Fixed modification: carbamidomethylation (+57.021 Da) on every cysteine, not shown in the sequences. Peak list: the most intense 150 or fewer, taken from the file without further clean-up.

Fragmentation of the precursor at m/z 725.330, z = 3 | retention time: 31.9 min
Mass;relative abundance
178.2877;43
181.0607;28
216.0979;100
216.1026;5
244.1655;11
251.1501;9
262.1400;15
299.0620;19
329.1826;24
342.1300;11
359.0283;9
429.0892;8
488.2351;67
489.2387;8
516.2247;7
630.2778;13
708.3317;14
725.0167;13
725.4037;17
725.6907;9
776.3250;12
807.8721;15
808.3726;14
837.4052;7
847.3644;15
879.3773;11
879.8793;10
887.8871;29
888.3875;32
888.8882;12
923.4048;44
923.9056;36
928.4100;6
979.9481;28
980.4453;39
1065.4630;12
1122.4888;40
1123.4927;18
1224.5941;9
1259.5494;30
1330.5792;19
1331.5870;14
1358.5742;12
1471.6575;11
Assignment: SQLACGNLAHGFAACQPEDK
Posterior probability: 99%
Mods: only the fixed ones
Formula: C90H140N28O31S2
Monoisotopic mass: 2172.9681 Da
Explained intensity: 74%
Bonds covered: 12 of 19
Marked peaks: 216.0979 (b2) | 488.2351 (y4) | 923.4048 (y17(2+)) | 1122.4888 (y10) | 980.4453 (y18(2+)+i) | 923.9056 (y17(2+)+i) | 888.3875 (y16(2+)+i) | 1259.5494 (y11) | 887.8871 (y16(2+)) | 979.9481 (y18(2+)) | 329.1826 (b3) | 1330.5792 (y12) | 1123.4927 (y10+i) | 847.3644 (y7) | 807.8721 (y15(2+)) | 262.1400 (y2) | 808.3726 (y15(2+)+i) | 1331.5870 (y12+i) | 630.2778 (y11(2+)) | 1065.4630 (y9) | 888.8882 (y16(2+)+2i) | 776.3250 (y6) | 879.3773 (y16-17(2+)) | 342.1300 (int(PED)) | 879.8793 (y16-17(2+)+i) | 489.2387 (y4+i)

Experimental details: Sample organism: Escherichia coli. Sample details: run type: fraction series; strain: K12; material: affinity pull-down eluate from cell lysate; genotype: SPA-tagged yacL; treatment: anti-FLAG pull-down, bait YacL; extract: sulfo-SDA crosslinked tryptic peptides, peptide size exclusion fraction; fraction: SEC fraction 09. Peptides were generated by digestion with trypsin. These spectra were measured on Orbitrap Fusion Lumos.